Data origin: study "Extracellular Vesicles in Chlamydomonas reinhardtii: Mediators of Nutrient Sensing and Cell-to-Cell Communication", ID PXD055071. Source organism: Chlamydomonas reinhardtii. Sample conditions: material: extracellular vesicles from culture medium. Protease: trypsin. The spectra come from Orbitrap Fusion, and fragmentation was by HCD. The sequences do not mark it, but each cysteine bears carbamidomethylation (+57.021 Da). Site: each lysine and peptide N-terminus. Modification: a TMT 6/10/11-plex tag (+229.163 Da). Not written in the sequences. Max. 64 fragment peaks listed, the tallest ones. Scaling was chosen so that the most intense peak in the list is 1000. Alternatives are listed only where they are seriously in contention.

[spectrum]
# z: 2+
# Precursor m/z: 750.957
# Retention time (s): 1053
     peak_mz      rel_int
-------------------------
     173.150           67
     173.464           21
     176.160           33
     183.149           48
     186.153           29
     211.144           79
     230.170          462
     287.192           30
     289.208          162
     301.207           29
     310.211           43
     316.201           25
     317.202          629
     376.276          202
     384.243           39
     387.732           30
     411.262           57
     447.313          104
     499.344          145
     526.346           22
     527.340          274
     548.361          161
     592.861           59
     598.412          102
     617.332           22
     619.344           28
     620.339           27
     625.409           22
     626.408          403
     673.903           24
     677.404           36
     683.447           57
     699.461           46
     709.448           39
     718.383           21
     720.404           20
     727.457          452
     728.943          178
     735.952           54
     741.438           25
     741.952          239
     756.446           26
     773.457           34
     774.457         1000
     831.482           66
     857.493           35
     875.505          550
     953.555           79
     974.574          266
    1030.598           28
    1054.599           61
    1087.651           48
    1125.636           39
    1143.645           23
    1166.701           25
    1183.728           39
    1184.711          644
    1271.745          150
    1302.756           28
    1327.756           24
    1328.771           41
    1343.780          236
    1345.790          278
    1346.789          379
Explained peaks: y1 (376.276) | y2 (447.313) | y3 (548.361) | y4 (677.404) | y5 (774.457) | y5++ (387.732) | y6 (875.505) | y7 (974.574) | y8 (1087.651) | y9 (1184.711) | y9++ (592.861) | b1 (317.202) | b3 (527.340) | b4 (626.408) | b5 (727.457) | b7 (953.555) | b8 (1054.599) | b9 (1125.636) | y5-H2O (756.446) | y6-H2O (857.493) | y9-H2O (1166.701) | b5-H2O (709.448) | a1 (289.208) | a3 (499.344) | a4 (598.412) | a5 (699.461) | parent-H2O++ (741.952) | PI-CO internal (183.149) | PI internal (211.144) | PIV internal (310.211) | PIVT internal (411.262) | tag ion (230.170)
Proposed peptide: SPIVTPETAK
Confidence in the match: very high, 99%
PTMs: only the fixed ones; Formula: C62[13C]8H119N13[15N]2O20; Theoretical neutral mass: 1499.8965 Da; From protein: Pyruvate dehydrogenase E1 component subunit alpha (CHLRE_02g099850v5, A0A2K3E272); Protein positions: 106-115; Taxon: Chlamydomonas reinhardtii; Residues the ladder does not order: none